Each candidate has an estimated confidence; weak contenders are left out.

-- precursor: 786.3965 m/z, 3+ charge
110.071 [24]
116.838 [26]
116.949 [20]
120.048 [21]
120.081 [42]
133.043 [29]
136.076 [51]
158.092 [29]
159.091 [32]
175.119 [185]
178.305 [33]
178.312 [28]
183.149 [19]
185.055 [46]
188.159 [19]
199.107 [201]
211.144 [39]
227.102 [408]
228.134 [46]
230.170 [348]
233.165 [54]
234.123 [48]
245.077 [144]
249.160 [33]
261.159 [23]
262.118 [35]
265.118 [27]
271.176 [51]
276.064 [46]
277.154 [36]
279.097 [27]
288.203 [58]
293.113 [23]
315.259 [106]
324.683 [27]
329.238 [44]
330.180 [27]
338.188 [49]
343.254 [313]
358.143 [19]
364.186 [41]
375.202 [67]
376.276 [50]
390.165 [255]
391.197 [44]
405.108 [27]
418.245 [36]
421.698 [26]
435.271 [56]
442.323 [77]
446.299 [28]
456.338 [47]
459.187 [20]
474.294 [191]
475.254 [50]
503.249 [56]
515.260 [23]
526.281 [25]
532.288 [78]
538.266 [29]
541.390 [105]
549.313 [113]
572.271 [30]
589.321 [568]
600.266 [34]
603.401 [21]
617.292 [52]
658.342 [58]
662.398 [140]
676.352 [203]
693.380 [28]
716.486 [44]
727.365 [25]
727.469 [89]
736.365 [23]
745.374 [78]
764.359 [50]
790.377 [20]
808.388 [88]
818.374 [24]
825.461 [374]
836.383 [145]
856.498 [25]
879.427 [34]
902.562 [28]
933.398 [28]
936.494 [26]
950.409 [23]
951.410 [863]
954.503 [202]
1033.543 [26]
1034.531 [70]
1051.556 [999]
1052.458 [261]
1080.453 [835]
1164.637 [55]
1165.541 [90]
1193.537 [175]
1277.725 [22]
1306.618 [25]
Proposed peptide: (tmt)-IMDSC(cam)DELIPEYLNFIR
Confidence: 0.99
Chemical formula: C102[13C]4H166N23[15N]O32S2; Theoretical neutral mass: 2356.1646 Da; Precursor error: +1.3 ppm; Bond coverage: 16 of 16; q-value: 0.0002; From protein: Heat shock protein HSP 90-beta (Hsp90ab1, P11499); Specificity: one end was not made by the enzyme
Labelled peaks:
- 120.081: imm F
- 133.043: imm C(cam)
- 136.076: imm Y
- 158.092: y1-NH3
- 175.119: y1
- 183.149: int. IP-CO
- 199.107: int. PE-CO
- 211.144: int. IP
- 227.102: int. PE
- 228.134: int. LN
- 230.170: cleaved tag
- 233.165: int. FI-CO
- 234.123: int. NF-CO
- 245.077: int. DE
- 249.160: int. YL-CO
- 261.159: int. FI
- 262.118: int. NF
- 265.118: int. EY-CO
- 271.176: y2-NH3
- 276.064: int. C(cam)D
- 277.154: int. YL
- 288.203: y2
- 293.113: int. EY
- 315.259: a1
- 343.254: b1
- 375.202: int. LNF
- 390.165: int. PEY
- 391.197: int. YLN
- 405.108: int. C(cam)DE
- 418.245: y3-NH3
- 435.271: y3
- 446.299: a2
- 474.294: b2
- 503.249: int. IPEY
- 526.281: y8++
- 532.288: y4-NH3
- 538.266: int. YLNF
- 549.313: y4
- 589.321: b3
- 617.292: int. PEYLN
- 658.342: b4-H2O
- 662.398: y5
- 676.352: b4
- 764.359: int. PEYLNF
- 808.388: a5
- 818.374: b5-H2O
- 825.461: y6
- 836.383: b5
- 933.398: b6-H2O
- 936.494: y7-H2O
- 951.410: b6
- 954.503: y7
- 1033.543: y8-H2O
- 1034.531: y8-NH3
- 1051.556: y8
- 1052.458: a7
- 1080.453: b7
- 1164.637: y9
- 1165.541: a8
- 1193.537: b8
- 1277.725: y10
- 1306.618: b9

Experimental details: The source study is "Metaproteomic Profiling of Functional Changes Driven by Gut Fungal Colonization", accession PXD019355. Species sampled: Mus musculus. Experimental condition: material: jejunal tissue. Digestion protease: trypsin. Acquisition: HCD on Orbitrap Fusion Lumos.